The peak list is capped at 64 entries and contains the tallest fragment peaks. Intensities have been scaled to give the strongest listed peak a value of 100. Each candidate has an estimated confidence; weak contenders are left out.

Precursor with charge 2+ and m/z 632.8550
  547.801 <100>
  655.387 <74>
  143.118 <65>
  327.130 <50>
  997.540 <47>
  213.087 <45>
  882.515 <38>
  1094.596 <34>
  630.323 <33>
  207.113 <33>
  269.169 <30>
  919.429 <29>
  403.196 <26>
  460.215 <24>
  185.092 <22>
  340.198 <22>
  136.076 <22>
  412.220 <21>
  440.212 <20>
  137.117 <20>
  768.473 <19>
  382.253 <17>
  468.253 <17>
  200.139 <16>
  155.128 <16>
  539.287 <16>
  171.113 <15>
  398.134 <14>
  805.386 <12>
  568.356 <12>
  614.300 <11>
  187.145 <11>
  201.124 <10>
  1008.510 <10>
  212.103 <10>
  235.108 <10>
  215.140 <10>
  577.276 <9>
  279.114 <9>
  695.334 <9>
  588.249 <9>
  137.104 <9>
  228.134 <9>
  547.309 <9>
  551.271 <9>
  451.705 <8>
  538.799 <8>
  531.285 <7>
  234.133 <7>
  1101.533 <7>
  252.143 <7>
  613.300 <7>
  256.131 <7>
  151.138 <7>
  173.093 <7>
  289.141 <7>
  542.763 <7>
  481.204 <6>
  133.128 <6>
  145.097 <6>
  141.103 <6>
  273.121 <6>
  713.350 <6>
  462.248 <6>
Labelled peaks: 137.117 y(1)-H2O, 143.118 a(2), 155.128 y(1), 171.113 b(2), 185.092 PD-CO internal, 200.139 NI-CO internal, 201.124 IS internal, 213.087 PD internal, 228.134 NI internal, 252.143 y(2)-NH3, 269.169 y(2), 327.130 PDN internal, 382.253 y(3), 440.212 LPDN internal, 538.799 y(10)-H2O++, 539.287 y(10)-NH3++, 547.801 y(10)++, 568.356 y(5), 655.387 y(6), 768.473 y(7), 882.515 y(8), 997.540 y(9), 1094.596 y(10)
Suggested sequence: GLPDNISSVLNK(+8)
Match confidence: near certain
PTMs: a heavy SILAC label on K12
Molecular formula: C48[13C]6H93N13[15N]2O19
Monoisotopic mass: 1263.6914 Da
Mass error: +3.2 ppm
Explained intensity: 58%
Cleavages seen: 9 of 11
Protein: UTP--glucose-1-phosphate uridylyltransferase (UGP2, Q16851)
Location: 96-107
Order not shown by the fragments: G1-L2, S8-V9

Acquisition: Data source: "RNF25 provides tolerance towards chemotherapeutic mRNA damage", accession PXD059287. Sample species: Homo sapiens. The sample: strain: HAP1; material: cells; dose: 5 µM; time: 4 hours; extract: diGly (ubiquitin remnant) peptide enrichment. Proteolysis was carried out with trypsin. Acquisition details: instrument Q Exactive Plus, fragmentation HCD.